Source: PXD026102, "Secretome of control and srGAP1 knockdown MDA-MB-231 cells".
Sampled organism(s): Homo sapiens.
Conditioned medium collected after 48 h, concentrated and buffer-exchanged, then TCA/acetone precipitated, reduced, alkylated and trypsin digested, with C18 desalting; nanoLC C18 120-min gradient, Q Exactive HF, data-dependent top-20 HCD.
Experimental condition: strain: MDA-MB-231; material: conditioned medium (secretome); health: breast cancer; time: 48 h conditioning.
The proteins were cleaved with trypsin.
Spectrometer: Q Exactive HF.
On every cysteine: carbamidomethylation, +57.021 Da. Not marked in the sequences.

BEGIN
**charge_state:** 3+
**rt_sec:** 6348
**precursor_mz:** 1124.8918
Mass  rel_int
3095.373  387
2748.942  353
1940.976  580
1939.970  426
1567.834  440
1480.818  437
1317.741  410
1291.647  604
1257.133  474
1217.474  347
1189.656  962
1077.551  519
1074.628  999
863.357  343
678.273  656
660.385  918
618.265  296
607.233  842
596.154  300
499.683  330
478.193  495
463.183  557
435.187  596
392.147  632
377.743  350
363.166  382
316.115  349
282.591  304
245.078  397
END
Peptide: [Carbamyl]-TAFDEAIAELDTLNEESYKDSTLIMQLLR
Conf.: 40%
Measured neutral mass: 3371.654 Da
Fragment matches:
245.08,internal DE
316.12,internal DEA
363.17,b(3)
392.15,internal FDE
463.18,internal AFDE
478.19,b(4)
607.23,b(5)
660.39,y(5)
678.27,b(6)
1074.63,y(9)
1077.55,y(18)^2
1189.66,y(10)
1291.65,y(22)^2
1317.74,y(11)
1480.82,y(12)
1567.83,y(13)
1939.97,y(16)
1940.98,y(16) isotope